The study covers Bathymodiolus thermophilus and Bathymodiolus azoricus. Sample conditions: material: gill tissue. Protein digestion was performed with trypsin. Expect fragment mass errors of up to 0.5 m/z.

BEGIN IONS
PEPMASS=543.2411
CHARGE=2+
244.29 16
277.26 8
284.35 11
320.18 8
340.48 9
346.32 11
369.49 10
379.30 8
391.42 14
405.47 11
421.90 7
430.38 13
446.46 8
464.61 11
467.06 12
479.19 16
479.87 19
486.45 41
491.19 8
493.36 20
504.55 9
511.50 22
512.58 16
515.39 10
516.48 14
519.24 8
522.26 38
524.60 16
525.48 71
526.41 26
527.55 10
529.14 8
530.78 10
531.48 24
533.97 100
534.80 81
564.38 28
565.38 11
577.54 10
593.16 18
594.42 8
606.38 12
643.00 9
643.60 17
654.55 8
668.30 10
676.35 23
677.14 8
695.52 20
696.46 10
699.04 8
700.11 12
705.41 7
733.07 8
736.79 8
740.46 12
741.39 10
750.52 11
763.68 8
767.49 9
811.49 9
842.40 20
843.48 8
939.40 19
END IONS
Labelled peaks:
  346.32 y3
  493.36 y4
  564.38 y5
  695.52 y6
  842.40 y7
  421.90 y7 2+
  244.29 b3
  391.42 b4
  522.26 b5
  593.16 b6
  740.46 b7
  811.49 b8
  939.40 b9
  533.97 precursor-H2O 2+
  565.38 y5 iso1
  696.46 y6 iso1
  843.48 y7 iso1
Proposed peptide: GADFMAM(+15.99)AQK
Chance of being right: 99%
Mods: oxidation on M7; Calculated mass: 1084.4682 Da; Bond coverage: 7 of 9; Measured neutral mass: 1084.468 Da